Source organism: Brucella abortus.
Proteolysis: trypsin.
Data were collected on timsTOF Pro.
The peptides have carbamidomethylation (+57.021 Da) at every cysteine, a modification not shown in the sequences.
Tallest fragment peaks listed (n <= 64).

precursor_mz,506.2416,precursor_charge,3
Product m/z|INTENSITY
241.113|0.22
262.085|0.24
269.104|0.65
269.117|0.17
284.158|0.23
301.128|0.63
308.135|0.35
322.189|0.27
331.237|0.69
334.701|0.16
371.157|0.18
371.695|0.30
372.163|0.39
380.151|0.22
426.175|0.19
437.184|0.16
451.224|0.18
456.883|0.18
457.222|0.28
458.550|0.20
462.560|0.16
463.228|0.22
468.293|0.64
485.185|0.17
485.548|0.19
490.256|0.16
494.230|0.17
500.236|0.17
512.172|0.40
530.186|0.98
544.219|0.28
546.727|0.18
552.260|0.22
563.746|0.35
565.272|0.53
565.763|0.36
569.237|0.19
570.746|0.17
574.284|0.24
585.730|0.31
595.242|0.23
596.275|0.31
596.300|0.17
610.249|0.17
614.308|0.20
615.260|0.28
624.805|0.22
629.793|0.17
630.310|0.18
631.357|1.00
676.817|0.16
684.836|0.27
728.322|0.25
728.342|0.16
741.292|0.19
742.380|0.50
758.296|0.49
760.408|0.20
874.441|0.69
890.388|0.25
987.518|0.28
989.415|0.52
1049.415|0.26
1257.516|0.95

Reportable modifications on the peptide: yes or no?
No reportable modification.

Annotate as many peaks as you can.
mz,ion
241.113,a2
262.085,internal TC
269.104,b2
301.128,internal YH
322.189,internal HAL
331.237,y3
371.695,y6-17^2+
462.560,y11^3+
468.293,y4
500.236,p-18^3+
512.172,b4-18
530.186,b4
565.272,y9-18^2+
565.763,y9-17^2+
574.284,y9^2+
624.805,y10^2+
631.357,y5
742.380,y6-17
758.296,b6
874.441,y7
987.518,y8
1049.415,b8
1257.516,b10

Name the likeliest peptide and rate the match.
MHTCLDQYHALK, probability 99%